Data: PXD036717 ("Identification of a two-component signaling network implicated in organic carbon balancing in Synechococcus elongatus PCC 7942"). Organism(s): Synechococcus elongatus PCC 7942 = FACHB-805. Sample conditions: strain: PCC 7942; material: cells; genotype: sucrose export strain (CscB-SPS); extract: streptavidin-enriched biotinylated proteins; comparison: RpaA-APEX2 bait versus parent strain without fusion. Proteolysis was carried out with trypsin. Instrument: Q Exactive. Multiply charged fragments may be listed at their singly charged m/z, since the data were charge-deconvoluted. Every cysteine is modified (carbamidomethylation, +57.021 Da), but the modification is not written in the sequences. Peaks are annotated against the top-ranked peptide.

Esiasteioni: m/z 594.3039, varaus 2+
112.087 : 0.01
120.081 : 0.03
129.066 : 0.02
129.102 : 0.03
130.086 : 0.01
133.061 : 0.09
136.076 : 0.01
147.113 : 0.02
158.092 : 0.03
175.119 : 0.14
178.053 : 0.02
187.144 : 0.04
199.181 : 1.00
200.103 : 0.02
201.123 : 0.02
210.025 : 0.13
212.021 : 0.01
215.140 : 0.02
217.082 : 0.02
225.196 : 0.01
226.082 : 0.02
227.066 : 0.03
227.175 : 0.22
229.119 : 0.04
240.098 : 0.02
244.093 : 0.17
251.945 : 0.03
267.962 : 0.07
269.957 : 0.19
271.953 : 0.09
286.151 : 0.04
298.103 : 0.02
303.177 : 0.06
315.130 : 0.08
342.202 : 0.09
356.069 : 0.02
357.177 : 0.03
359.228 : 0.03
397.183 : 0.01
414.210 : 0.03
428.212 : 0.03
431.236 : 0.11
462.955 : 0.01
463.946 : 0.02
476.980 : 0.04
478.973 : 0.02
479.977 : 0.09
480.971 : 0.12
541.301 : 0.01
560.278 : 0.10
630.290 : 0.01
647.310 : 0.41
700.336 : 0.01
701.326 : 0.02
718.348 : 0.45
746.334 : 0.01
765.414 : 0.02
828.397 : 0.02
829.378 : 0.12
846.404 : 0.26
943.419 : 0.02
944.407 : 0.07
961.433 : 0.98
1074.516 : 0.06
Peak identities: a2 199.181 | y8 961.433 | y6 718.348 | y5 647.310 | y7 846.404 | b2 227.175 | DQ internal 244.093 | y1 175.119 | y7-NH3 829.378 | y3 431.236 | y4 560.278 | b3 342.202 | DQA internal 315.130 | y8-NH3 944.407 | y2 303.177 | y9 1074.516 | ID internal 229.119 | y2-NH3 286.151 | IDQ internal 357.177 | IDQA internal 428.212 | y3-NH3 414.210 | y1-NH3 158.092 | SE internal 217.082 | y8-H2O 943.419 | y7-H2O 828.397 | ID-CO internal 201.123 | QA internal 200.103 | y6-NH3 701.326 | y6-H2O 700.336 | b5 541.301 | immonium R-NH3 112.087 | y5-NH3 630.290
Ranked matches:
1. LIDQASEQQR, probability 0.99
Elemental formula: C48H82N16O19
Intensity explained: 78%
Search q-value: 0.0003
Residues the ladder does not order: none